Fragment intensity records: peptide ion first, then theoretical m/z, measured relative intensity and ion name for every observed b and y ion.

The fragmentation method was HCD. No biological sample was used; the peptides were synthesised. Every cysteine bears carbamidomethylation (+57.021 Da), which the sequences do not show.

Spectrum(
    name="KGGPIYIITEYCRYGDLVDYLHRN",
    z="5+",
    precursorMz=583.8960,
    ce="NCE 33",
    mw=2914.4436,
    peak_mz=[133.061, 186.124, 213.614, 243.145, 270.156, 289.162, 308.676, 340.198, 351.688, 365.218, 409.201, 426.221, 453.282, 458.735, 472.284, 539.305, 560.935, 615.290, 616.345, 658.304, 691.986, 702.368, 729.429, 729.681, 767.376, 817.395, 840.899, 842.513, 916.464, 922.431, 986.952, 1037.476, 1094.018],
    relInt=[1045, 165, 468, 313, 497, 959, 206, 603, 1091, 255, 1382, 3259, 4985, 723, 139, 2106, 235, 1240, 9999, 1157, 4069, 2737, 5463, 1097, 274, 4580, 976, 533, 1015, 2025, 1485, 2446, 301],
    ion=["y1", "b2", "y3²⁺", "b3", "y4²⁺", "y2", "b6²⁺", "b4", "y5²⁺", "b7²⁺", "y6²⁺", "y3", "b5", "y7²⁺", "b9²⁺", "y4", "y13³⁺", "y14³⁺", "b6", "y15³⁺", "y16³⁺", "y5", "b7", "y17³⁺", "y18³⁺", "y6", "y13²⁺", "b8", "y7", "y14²⁺", "y15²⁺", "y16²⁺", "y17²⁺"]
)

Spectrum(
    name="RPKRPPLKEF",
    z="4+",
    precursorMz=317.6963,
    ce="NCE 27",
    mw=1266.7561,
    peak_mz=[127.584, 166.086, 180.124, 212.475, 244.826, 254.161, 269.682, 282.520, 295.129, 317.184, 318.209, 325.219, 338.875, 365.710, 366.735, 368.233, 371.226, 382.256, 423.224, 423.277, 443.761, 487.325, 507.808, 536.308, 538.357, 556.335, 633.361, 730.413],
    relInt=[282, 4990, 429, 1730, 3344, 5732, 5180, 469, 652, 975, 9999, 1278, 206, 837, 1060, 5224, 1587, 1082, 8471, 5000, 2768, 8090, 2304, 2032, 617, 269, 948, 862],
    ion=["b2²⁺", "y1", "b4³⁺", "b5³⁺", "b6³⁺", "b2", "b4²⁺", "b7³⁺", "y2", "y5²⁺", "b5²⁺", "b8³⁺", "y8³⁺", "y6²⁺", "b6²⁺", "b9³⁺", "y9³⁺", "b3", "y3", "b7²⁺", "y7²⁺", "b8²⁺", "y8²⁺", "y4", "b4", "y9²⁺", "y5", "y6"]
)

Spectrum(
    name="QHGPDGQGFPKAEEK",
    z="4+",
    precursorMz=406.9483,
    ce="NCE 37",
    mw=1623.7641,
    peak_mz=[147.113, 266.125, 276.155, 323.146, 351.195, 405.198, 453.240, 476.235, 592.247, 604.330, 701.383, 848.451, 905.473],
    relInt=[4428, 3037, 4816, 4477, 9477, 1461, 723, 9232, 2251, 5497, 9999, 334, 1058],
    ion=["y1", "b2", "y2", "b3", "y6²⁺", "y3", "y8²⁺", "y4", "b6", "y5", "y6", "y7", "y8"]
)

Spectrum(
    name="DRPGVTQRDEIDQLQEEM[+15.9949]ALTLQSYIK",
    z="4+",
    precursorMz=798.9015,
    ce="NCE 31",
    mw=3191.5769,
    peak_mz=[147.113, 260.197, 272.135, 376.221, 423.260, 455.746, 461.560, 483.287, 504.246, 510.292, 513.260, 541.941, 577.781, 584.627, 592.323, 626.326, 627.641, 634.323, 638.351, 691.837, 719.667, 743.346, 751.435, 754.384, 755.866, 812.408, 814.724, 852.483, 856.427, 876.437, 940.958, 963.480, 965.567, 1005.480, 1036.604, 1078.997, 1114.516, 1183.639, 1221.582, 1312.682, 1441.724],
    relInt=[1839, 1119, 335, 287, 828, 256, 543, 271, 811, 2837, 553, 365, 1124, 437, 609, 402, 1372, 2771, 2724, 5009, 616, 423, 3706, 332, 9911, 9999, 934, 8725, 402, 9442, 4948, 478, 4079, 4104, 2922, 1411, 2461, 1105, 507, 674, 466],
    ion=["y1", "y2", "b2", "y6²⁺", "y3", "b8²⁺", "b12³⁺", "y8²⁺", "b13³⁺", "y4", "b9²⁺", "b14³⁺", "b10²⁺", "b15³⁺", "y10²⁺", "b6", "b16³⁺", "b11²⁺", "y5", "b12²⁺", "b18³⁺", "b19³⁺", "y6", "b7", "b13²⁺", "b14²⁺", "b21³⁺", "y7", "y21³⁺", "b15²⁺", "b16²⁺", "y16²⁺", "y8", "b17²⁺", "y9", "b18²⁺", "b19²⁺", "y10", "b21²⁺", "y11", "y12"]
)

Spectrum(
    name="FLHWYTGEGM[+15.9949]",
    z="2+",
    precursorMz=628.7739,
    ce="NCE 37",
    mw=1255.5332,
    peak_mz=[166.053, 223.075, 398.219, 409.139, 510.186, 584.298, 747.361, 848.409, 905.430, 1034.473, 1091.495],
    relInt=[7992, 6923, 9999, 249, 295, 1723, 1254, 528, 670, 172, 172],
    ion=["y1", "y2", "b3", "y4", "y5", "b4", "b5", "b6", "b7", "b8", "b9"]
)

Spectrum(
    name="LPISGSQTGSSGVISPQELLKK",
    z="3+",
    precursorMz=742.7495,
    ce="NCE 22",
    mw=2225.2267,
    peak_mz=[147.113, 211.144, 275.208, 324.228, 388.292, 411.260, 428.269, 471.785, 528.327, 555.314, 577.861, 606.372, 693.404, 721.914, 772.438, 784.420, 841.441, 855.530, 879.983, 908.494, 942.562, 952.010, 1008.552, 1015.505, 1055.646, 1057.079, 1072.527, 1171.595, 1284.679],
    relInt=[2171, 7447, 1078, 3683, 516, 2144, 3118, 4402, 3013, 596, 510, 912, 637, 1139, 1224, 1121, 692, 4284, 1745, 3566, 5742, 9999, 6658, 955, 3523, 940, 2941, 3122, 1145],
    ion=["y1", "b2", "y2", "b3", "y3", "b4", "y7²⁺", "y8²⁺", "y9²⁺", "b6", "y10²⁺", "y11²⁺", "y13²⁺", "y14²⁺", "y15²⁺", "b8", "b9", "y7", "y17²⁺", "y18²⁺", "y8", "y19²⁺", "y20²⁺", "b11", "y9", "y21²⁺", "b12", "b13", "b14"]
)

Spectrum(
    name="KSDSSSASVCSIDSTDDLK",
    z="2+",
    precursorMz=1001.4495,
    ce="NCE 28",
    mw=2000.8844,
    peak_mz=[147.113, 260.197, 331.161, 375.224, 490.251, 505.225, 591.298, 592.257, 663.294, 678.330, 750.326, 793.357, 849.395, 906.441, 993.474, 1009.425, 1153.504, 1209.542, 1252.573, 1324.568, 1339.605],
    relInt=[1645, 4958, 1971, 2293, 684, 607, 467, 472, 1950, 2861, 1498, 2420, 2527, 561, 9999, 622, 2964, 627, 740, 676, 887],
    ion=["y1", "y2", "b3", "y3", "y4", "b5", "y5", "b6", "b7", "y6", "b8", "y7", "b9", "y8", "y9", "b10", "y10", "b12", "y11", "b13", "y12"]
)

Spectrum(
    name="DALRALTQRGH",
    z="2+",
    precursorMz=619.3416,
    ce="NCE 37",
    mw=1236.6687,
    peak_mz=[156.077, 187.071, 213.098, 300.155, 369.199, 391.717, 456.257, 469.768, 497.258, 513.296, 526.310, 527.294, 541.807, 561.828, 598.306, 640.378, 711.390, 741.425, 782.427, 869.484],
    relInt=[8105, 1736, 2644, 751, 609, 159, 1363, 333, 813, 2920, 375, 345, 1450, 9999, 2221, 1083, 1886, 784, 3689, 944],
    ion=["y1", "b2", "y2", "b3", "y3", "y7²⁺", "b4", "y8²⁺", "y4", "b9²⁺", "y9²⁺", "b5", "b10²⁺", "y10²⁺", "y5", "b6", "y6", "b7", "y7", "b8"]
)

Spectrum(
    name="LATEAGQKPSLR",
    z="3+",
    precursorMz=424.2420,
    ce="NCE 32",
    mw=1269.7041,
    peak_mz=[175.119, 185.128, 236.648, 375.235, 393.235, 428.754, 472.288, 493.275, 543.799, 579.317, 600.383, 728.441, 785.463, 856.500, 985.543],
    relInt=[1560, 2551, 440, 798, 1909, 5361, 9999, 2165, 5600, 4941, 2807, 798, 3396, 3569, 1040],
    ion=["y1", "b2", "y4²⁺", "y3", "y7²⁺", "y8²⁺", "y4", "y9²⁺", "y10²⁺", "y11²⁺", "y5", "y6", "y7", "y8", "y9"]
)

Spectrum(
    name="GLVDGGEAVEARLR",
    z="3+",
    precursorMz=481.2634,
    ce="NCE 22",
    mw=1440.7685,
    peak_mz=[171.113, 175.119, 258.174, 270.181, 385.208, 407.748, 442.230, 472.270, 500.780, 529.291, 577.794, 586.805, 636.339],
    relInt=[1288, 26, 24, 536, 150, 191, 24, 100, 374, 3081, 239, 9999, 9198],
    ion=["b2", "y1", "y4²⁺", "b3", "b4", "y7²⁺", "b5", "y8²⁺", "y9²⁺", "y10²⁺", "b12²⁺", "y11²⁺", "y12²⁺"]
)

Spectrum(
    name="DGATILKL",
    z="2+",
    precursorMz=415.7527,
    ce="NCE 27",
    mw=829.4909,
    peak_mz=[132.102, 173.056, 243.686, 244.093, 260.197, 294.210, 329.729, 345.140, 350.205, 373.281, 458.225, 486.365, 571.309, 587.413, 658.450, 699.404, 715.471],
    relInt=[3479, 8993, 211, 3296, 9999, 1468, 467, 2163, 294, 7880, 2082, 5795, 967, 9340, 3344, 352, 2553],
    ion=["y1", "b2", "y4²⁺", "b3", "y2", "y5²⁺", "y6²⁺", "b4", "b7²⁺", "y3", "b5", "y4", "b6", "y5", "y6", "b7", "y7"]
)

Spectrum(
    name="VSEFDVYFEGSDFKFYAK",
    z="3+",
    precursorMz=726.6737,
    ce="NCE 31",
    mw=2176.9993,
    peak_mz=[147.113, 187.108, 218.150, 316.150, 381.213, 463.219, 528.282, 531.766, 578.246, 596.288, 656.377, 669.822, 677.314, 751.354, 800.888, 803.445, 858.401, 918.472, 931.935, 987.446, 996.457, 1005.504, 1039.973, 1062.526, 1191.568, 1338.636, 1501.700],
    relInt=[4709, 8783, 3410, 2066, 2114, 1820, 4414, 2032, 2444, 1673, 1249, 6347, 515, 6225, 2367, 3325, 3938, 2602, 4450, 633, 1571, 2313, 3274, 9999, 7612, 6620, 3464],
    ion=["y1", "b2", "y2", "b3", "y3", "b4", "y4", "y9²⁺", "b5", "y10²⁺", "y5", "y11²⁺", "b6", "y12²⁺", "y13²⁺", "y6", "y14²⁺", "y7", "y15²⁺", "b8", "y16²⁺", "y8", "y17²⁺", "y9", "y10", "y11", "y12"]
)